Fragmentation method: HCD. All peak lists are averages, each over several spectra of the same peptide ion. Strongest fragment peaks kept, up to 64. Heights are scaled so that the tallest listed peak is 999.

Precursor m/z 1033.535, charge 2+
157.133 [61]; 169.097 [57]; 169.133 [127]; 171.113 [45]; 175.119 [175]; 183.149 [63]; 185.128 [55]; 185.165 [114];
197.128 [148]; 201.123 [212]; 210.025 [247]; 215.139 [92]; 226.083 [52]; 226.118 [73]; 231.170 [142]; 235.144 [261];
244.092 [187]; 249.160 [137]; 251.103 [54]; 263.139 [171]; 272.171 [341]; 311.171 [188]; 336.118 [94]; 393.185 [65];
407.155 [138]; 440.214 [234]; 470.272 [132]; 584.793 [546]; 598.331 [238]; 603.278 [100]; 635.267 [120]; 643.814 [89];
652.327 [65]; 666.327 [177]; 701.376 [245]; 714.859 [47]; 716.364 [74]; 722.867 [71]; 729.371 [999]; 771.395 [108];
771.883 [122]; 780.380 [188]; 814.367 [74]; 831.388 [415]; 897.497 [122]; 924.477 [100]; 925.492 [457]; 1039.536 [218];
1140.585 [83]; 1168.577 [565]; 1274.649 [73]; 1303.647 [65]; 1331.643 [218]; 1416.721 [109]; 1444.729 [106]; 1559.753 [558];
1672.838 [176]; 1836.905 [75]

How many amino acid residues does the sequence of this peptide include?
Number of residues: 17.

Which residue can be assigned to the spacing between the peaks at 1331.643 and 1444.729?
With a residue mass of 113.084, leucine or isoleucine (L/I) matches the gap of 113.086.

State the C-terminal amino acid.
Residue: leucine or isoleucine (L/I).

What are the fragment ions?
231.17 y2 +VI
470.27 b4
598.33 b5 +Q
729.37 b6 +M
925.49 b8 +PV
1039.54 b9 +N
1168.58 b10 +E
584.79 b10++
1331.64 b11 +Y
666.33 b11++
1444.73 b12 +L
722.87 b12++
1559.75 b13 +D
780.38 b13++
1672.84 b14 +L
701.38 a6
897.50 a8
1140.59 a10
1303.65 a11
1416.72 a12
169.13 int(PV-CO)
197.13 int(PV)
226.08 int(NE-H2O)
235.14 int(YV-CO)
244.09 int(NE)
263.14 int(YV)
311.17 int(PVN)
407.16 int(NEY)
440.21 int(PVNE)
603.28 int(PVNEY)
716.36 int(PVNEYL)

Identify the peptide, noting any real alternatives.
1. ARLEQMPVNEYLDLYVI [99%]

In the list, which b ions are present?
b4, b5, b6, b8, b9, b10, b11, b12, b13 and b14.